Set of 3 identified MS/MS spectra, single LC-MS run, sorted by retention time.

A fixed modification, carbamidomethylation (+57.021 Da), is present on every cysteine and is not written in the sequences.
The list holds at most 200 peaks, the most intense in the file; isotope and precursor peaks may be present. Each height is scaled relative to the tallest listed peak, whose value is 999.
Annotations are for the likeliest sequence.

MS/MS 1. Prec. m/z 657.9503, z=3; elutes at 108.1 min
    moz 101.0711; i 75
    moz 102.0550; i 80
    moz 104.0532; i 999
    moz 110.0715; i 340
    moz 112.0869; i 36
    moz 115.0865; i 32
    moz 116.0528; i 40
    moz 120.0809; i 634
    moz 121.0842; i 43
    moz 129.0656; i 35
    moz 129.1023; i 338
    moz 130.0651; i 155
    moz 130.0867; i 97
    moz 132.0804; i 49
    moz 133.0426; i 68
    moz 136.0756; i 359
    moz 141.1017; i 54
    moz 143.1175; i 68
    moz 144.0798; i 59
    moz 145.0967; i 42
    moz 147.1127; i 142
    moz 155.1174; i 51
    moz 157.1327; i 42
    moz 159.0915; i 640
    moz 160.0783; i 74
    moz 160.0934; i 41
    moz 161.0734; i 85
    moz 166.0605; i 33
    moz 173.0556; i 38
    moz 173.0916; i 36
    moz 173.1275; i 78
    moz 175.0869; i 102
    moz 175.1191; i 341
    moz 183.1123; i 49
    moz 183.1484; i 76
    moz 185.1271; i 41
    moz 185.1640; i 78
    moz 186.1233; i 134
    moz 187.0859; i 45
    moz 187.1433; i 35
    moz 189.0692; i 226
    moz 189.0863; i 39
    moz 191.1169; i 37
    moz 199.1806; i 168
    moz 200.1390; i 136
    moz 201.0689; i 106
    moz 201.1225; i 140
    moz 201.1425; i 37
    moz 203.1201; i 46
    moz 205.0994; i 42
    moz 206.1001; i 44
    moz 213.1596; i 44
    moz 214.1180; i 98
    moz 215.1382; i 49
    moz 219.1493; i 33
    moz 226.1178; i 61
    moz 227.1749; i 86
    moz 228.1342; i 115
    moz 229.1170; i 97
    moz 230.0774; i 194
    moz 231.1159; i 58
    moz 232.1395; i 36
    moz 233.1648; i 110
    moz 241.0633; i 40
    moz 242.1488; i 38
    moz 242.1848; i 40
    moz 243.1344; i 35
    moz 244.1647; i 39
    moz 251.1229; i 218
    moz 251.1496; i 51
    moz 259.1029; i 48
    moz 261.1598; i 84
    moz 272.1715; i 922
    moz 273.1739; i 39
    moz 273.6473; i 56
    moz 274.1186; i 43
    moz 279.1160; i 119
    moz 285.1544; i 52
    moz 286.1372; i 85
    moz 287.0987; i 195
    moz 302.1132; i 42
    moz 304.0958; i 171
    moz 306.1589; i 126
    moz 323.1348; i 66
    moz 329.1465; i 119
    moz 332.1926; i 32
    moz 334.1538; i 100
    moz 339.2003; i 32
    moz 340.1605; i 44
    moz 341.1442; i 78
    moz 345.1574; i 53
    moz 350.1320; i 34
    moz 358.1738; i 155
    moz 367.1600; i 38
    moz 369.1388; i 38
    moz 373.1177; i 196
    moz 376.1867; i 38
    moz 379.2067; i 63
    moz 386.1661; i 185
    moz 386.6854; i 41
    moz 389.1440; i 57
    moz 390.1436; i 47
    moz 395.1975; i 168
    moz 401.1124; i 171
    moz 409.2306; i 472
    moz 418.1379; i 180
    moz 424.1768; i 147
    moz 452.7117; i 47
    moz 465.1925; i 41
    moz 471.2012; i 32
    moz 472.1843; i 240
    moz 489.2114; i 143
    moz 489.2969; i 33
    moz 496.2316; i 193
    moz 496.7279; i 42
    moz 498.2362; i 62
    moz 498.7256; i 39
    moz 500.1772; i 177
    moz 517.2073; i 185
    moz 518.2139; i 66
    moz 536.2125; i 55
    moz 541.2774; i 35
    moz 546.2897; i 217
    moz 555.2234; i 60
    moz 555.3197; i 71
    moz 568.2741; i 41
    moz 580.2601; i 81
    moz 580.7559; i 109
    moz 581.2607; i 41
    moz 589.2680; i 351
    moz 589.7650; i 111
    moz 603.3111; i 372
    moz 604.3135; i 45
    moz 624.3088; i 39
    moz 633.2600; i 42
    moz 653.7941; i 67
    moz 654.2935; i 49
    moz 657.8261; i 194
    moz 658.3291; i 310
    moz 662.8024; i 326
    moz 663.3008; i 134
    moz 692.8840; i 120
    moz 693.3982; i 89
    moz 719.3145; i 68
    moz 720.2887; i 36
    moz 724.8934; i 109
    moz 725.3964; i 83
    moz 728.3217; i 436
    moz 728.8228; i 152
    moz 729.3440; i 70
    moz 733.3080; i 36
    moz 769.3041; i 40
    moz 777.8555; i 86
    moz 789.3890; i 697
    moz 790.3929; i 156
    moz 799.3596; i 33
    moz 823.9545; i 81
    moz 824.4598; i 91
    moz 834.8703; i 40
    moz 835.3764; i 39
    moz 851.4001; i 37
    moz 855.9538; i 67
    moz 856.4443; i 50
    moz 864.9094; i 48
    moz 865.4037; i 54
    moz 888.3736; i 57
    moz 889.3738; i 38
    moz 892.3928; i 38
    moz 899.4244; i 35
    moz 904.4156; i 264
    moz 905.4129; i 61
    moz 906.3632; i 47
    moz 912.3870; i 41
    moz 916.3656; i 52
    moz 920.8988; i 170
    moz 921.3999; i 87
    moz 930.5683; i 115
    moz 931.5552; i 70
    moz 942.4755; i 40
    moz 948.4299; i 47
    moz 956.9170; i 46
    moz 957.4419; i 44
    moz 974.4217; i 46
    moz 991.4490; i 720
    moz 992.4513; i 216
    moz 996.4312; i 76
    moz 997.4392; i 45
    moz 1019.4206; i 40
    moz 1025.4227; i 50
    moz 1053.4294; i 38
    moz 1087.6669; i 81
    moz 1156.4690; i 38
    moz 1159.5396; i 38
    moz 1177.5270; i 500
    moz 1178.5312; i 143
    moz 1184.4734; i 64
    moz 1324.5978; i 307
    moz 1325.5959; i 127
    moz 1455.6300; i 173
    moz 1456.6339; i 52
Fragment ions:
104.0532: imm(M)
110.0715: imm(H)
112.0869: imm(R-17)
120.0809: imm(F)
121.0842: imm(F) M+1
159.0915: imm(W)
160.0934: imm(W) M+1
161.0734: a2
173.0556: int. GD
175.1191: y1
186.1233: int. NV-28
189.0692: b2
203.1201: int. VM-28
214.1180: int. NV
230.0774: int. DN
231.1159: int. VM
251.1229: int. MF-28
272.1715: y2
273.1739: y2 M+1
273.6473: y4(2+)
274.1186: int. WS
279.1160: int. MF
287.0987: int. GDN
302.1132: int. DW
304.0958: b3
306.1589: int. FW-28
329.1465: int. DNV
334.1538: int. FW
345.1574: int. NVM
386.1661: int. GDNV
386.6854: y6-17(2+)
389.1440: int. WSD
390.1436: a4
395.1975: y6(2+)
401.1124: b4-17
409.2306: y3
418.1379: b4
452.7117: y7(2+)
465.1925: int. MFW
489.2114: a5
496.2316: y8(2+)
500.1772: b5-17
517.2073: b5
518.2139: b5 M+1
536.2125: int. FWSD
546.2897: y4
580.2601: y9-18(2+)
580.7559: y9-17(2+)
581.2607: y9-17(2+) M+1
589.2680: y9(2+)
589.7650: y9(2+) M+1
603.3111: y5
604.3135: y5 M+1
653.7941: y10-18(2+)
654.2935: y10-18(2+) M+1
662.8024: y10(2+)
663.3008: y10(2+) M+1
719.3145: y11-18(2+)
728.3217: y11(2+)
728.8228: y11(2+) M+1
777.8555: y12(2+)
789.3890: y6
790.3929: y6 M+1
834.8703: y13(2+)
835.3764: y13(2+) M+1
892.3928: y14(2+)
904.4156: y7
905.4129: y7 M+1
912.3870: y15-17(2+)
920.8988: y15(2+)
921.3999: y15(2+) M+1
974.4217: y8-17
991.4490: y8
992.4513: y8 M+1
1177.5270: y9
1178.5312: y9 M+1
1324.5978: y10
1325.5959: y10 M+1
1455.6300: y11
1456.6339: y11 M+1
Shortlist: {"MGDNVMFWSDWGHHPR": "99%"}
PTMs: none
Monoisotopic mass: 1970.8305 Da
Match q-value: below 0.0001
Order not fixed by the main ion series: none

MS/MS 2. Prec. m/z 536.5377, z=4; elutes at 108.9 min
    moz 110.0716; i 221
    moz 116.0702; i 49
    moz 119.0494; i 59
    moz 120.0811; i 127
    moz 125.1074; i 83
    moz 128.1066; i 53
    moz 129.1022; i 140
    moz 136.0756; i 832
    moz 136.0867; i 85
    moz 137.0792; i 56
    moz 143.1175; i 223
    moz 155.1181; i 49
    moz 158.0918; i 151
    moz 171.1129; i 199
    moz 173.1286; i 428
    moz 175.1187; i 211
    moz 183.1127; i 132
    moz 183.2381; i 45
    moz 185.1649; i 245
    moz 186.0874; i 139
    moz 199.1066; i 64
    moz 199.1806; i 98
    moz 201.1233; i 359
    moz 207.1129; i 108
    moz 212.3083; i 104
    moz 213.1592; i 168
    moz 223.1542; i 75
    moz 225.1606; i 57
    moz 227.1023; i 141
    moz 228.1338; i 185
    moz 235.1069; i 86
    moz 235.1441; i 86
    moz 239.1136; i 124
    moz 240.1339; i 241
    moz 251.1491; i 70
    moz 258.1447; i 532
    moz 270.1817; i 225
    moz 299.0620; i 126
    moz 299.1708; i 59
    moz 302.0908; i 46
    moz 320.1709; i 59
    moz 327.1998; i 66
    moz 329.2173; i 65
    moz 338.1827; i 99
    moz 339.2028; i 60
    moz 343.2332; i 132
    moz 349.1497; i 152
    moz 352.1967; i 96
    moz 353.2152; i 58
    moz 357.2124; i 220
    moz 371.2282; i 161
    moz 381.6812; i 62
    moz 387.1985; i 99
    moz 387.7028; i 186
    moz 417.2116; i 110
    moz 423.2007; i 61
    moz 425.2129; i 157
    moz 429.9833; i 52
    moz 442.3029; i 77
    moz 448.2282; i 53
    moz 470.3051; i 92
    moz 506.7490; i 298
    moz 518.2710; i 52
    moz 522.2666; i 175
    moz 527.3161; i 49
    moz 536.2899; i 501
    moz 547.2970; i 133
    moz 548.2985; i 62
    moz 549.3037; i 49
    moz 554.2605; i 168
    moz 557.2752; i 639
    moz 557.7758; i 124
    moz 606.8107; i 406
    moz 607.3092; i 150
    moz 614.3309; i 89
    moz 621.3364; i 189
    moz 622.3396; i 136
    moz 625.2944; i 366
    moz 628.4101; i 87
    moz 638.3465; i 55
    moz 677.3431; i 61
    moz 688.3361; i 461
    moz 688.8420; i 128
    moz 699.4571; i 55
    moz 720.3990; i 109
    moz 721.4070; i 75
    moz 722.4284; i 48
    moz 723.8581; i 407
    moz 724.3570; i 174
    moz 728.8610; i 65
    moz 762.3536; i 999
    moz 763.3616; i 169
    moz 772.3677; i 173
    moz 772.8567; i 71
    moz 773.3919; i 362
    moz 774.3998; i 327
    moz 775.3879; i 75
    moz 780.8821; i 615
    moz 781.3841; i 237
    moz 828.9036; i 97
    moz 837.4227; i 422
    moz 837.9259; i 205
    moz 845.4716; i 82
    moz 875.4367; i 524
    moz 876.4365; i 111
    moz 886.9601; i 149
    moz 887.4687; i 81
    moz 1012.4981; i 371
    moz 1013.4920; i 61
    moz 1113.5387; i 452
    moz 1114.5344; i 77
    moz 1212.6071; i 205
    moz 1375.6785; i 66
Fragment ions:
110.0716: imm(H)
136.0756: imm(Y)
137.0792: imm(Y) M+1
143.1175: int. GL-28
158.0918: y1-17
171.1129: int. GL
173.1286: a2
175.1187: y1
183.1127: b2-18
185.1649: int. LV-28
186.0874: int. NA
201.1233: b2
207.1129: int. AY-28
213.1592: int. LV
223.1542: int. HL-28
228.1338: int. LN
235.1069: int. AY
239.1136: int. TH
240.1339: b3-18
251.1491: int. HL
258.1447: b3
270.1817: int. GLV
299.1708: int. LNA
320.1709: int. VTH-18
327.1998: int. VLN
338.1827: int. VTH
343.2332: a4
349.1497: int. NAY
352.1967: int. THL
353.2152: b4-18
357.2124: int. SGLV
371.2282: b4
381.6812: y6(2+)
425.2129: y3
442.3029: a5
470.3051: b5
506.7490: y8(2+)
554.2605: y4
557.2752: y9(2+)
557.7758: y9(2+) M+1
606.8107: y10(2+)
607.3092: y10(2+) M+1
625.2944: y5
677.3431: y18(3+)
688.3361: y11(2+)
688.8420: y11(2+) M+1
723.8581: y12(2+)
724.3570: y12(2+) M+1
762.3536: y6
763.3616: y6 M+1
772.3677: y13-17(2+)
780.8821: y13(2+)
781.3841: y13(2+) M+1
828.9036: y14-17(2+)
837.4227: y14(2+)
837.9259: y14(2+) M+1
875.4367: y7
876.4365: y7 M+1
886.9601: y15(2+)
887.4687: y15(2+) M+1
1012.4981: y8
1113.5387: y9
1114.5344: y9 M+1
1212.6071: y10
1375.6785: y11
Shortlist: {"LSGLVLNAYVTHLHAEYSR": "99%"}
PTMs: none
Monoisotopic mass: 2142.1222 Da
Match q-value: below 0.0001
Order not fixed by the main ion series: Y17-S18

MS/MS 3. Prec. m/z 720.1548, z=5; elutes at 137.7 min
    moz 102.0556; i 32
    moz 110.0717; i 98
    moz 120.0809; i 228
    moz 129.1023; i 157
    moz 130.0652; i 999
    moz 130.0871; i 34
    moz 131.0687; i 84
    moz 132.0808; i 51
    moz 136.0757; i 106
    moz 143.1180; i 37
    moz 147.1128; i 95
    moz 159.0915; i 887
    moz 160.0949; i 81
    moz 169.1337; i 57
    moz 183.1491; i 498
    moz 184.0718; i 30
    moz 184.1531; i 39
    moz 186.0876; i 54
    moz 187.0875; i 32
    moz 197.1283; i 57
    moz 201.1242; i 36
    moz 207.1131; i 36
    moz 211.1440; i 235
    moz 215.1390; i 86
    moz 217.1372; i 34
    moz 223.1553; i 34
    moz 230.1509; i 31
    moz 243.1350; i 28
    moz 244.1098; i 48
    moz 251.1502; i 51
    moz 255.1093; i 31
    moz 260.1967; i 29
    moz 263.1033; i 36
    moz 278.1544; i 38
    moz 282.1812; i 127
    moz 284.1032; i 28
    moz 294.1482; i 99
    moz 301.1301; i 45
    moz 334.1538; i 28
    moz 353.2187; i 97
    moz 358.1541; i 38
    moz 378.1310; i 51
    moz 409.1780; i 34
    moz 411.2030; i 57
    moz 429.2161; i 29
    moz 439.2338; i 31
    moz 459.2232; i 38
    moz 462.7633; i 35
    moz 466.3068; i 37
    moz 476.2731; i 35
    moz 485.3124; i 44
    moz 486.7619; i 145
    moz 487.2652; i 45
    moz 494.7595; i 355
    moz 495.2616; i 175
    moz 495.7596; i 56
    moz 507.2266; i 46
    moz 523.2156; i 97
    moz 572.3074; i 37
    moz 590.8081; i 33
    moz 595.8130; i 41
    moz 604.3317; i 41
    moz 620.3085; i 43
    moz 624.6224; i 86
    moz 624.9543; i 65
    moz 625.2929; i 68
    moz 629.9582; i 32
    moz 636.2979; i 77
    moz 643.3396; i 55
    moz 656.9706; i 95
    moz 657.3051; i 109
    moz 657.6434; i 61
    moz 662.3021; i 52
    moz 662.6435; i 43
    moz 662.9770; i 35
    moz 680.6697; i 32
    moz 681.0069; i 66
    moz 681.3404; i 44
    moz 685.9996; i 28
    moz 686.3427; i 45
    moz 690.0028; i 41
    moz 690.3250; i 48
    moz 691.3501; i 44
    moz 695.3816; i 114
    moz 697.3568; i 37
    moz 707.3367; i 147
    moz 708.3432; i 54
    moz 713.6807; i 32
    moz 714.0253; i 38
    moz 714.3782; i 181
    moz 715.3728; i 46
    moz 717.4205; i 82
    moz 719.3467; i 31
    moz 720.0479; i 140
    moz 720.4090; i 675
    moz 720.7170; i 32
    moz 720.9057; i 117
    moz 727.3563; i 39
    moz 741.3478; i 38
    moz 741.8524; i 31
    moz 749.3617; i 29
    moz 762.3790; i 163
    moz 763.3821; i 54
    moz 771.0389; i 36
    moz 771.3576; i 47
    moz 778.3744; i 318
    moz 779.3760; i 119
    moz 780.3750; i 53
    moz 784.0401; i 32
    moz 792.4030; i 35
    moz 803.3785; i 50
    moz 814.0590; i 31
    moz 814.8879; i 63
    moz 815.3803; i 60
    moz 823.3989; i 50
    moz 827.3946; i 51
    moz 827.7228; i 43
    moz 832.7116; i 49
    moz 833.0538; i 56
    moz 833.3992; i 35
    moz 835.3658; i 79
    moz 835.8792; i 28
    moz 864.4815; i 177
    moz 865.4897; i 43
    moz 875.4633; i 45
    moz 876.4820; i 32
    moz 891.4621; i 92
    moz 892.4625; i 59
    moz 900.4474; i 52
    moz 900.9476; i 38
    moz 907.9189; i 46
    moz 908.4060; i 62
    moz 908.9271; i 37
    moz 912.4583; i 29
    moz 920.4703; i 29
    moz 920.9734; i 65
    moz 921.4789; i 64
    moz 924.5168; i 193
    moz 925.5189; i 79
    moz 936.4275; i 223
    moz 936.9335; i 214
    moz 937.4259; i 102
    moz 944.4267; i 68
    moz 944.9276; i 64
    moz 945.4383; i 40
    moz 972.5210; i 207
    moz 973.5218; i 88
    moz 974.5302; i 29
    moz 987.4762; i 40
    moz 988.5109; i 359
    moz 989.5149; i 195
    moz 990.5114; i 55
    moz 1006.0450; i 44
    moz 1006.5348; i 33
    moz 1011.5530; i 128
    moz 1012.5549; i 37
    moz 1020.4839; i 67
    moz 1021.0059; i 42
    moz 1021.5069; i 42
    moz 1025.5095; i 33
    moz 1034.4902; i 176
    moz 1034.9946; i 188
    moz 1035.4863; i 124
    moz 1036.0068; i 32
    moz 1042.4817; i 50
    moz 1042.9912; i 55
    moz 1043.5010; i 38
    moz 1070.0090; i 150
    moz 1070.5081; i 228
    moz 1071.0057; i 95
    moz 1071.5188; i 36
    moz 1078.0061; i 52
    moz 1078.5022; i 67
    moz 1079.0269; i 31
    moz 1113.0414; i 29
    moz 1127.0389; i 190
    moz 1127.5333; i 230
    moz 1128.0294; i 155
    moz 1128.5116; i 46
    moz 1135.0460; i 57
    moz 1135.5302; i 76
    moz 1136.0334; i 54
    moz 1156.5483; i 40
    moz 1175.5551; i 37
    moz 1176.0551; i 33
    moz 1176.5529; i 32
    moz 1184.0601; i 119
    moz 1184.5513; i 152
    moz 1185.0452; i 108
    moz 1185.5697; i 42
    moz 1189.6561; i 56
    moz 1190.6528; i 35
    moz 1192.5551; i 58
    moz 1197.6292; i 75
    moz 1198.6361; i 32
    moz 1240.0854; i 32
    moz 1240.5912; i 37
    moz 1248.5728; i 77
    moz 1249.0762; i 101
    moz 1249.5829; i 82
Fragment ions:
110.0717: imm(H)
120.0809: imm(F)
129.1023: y1-18
130.0871: y1-17
136.0757: imm(Y)
147.1128: y1
159.0915: imm(W)
160.0949: imm(W) M+1
230.1509: y2-64
282.1812: int. PIA
294.1482: y2
353.2187: int. PIAA
409.1780: y3
459.2232: y4-64
462.7633: y9-64(2+)
494.7595: y9(2+)
495.2616: y9(2+) M+1
495.7596: y9(2+) M+2
523.2156: y4
572.3074: y5-64
624.6224: b15(3+)
624.9543: b15(3+) M+1
625.2929: b15(3+) M+2
636.2979: y5
643.3396: y6-64
656.9706: b16(3+)
657.3051: b16(3+) M+1
657.6434: b16(3+) M+2
690.0028: b17(3+)
690.3250: y6-17
707.3367: y6
708.3432: y6 M+1
713.6807: b18(3+)
714.3782: y7-64
741.3478: b12(2+)
741.8524: b12(2+) M+1
749.3617: b6
778.3744: y7
779.3760: y7 M+1
780.3750: y7 M+2
814.8879: b13(2+)
832.7116: b21(3+)
891.4621: y8
892.4625: y8 M+1
907.9189: b14(2+)
924.5168: y9-64
925.5189: y9-64 M+1
936.4275: b15(2+)
936.9335: b15(2+) M+1
988.5109: y9
989.5149: y9 M+1
990.5114: y9 M+2
1025.5095: b8
1034.4902: b17(2+)
1034.9946: b17(2+) M+1
1070.0090: b18(2+)
1070.5081: b18(2+) M+1
1071.0057: b18(2+) M+2
1127.0389: b19(2+)
1127.5333: b19(2+) M+1
1128.0294: b19(2+) M+2
1156.5483: b9
1240.0854: b21-17(2+)
1240.5912: b21-17(2+) M+1
1248.5728: b21(2+)
1249.0762: b21(2+) M+1
1249.5829: b21(2+) M+2
Shortlist: {"SKDFRDYLMSTHFWGPVANWGLPIAAINDM[Oxidation]K": "99%"}
PTMs: oxidation on M30
Monoisotopic mass: 3595.7381 Da
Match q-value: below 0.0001
Order not fixed by the main ion series: S1-D6, Y7-L8, S10-H12, W20-G21

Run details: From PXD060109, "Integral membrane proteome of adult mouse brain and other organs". Sample from Mus musculus. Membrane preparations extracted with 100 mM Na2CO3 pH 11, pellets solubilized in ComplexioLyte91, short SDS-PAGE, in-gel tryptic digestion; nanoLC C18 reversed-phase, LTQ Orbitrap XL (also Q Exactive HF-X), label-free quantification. Sample conditions: genotype: wild type; material: kidney; extract: integral membrane fraction (carbonate-extracted); time: adult. The digestion used trypsin.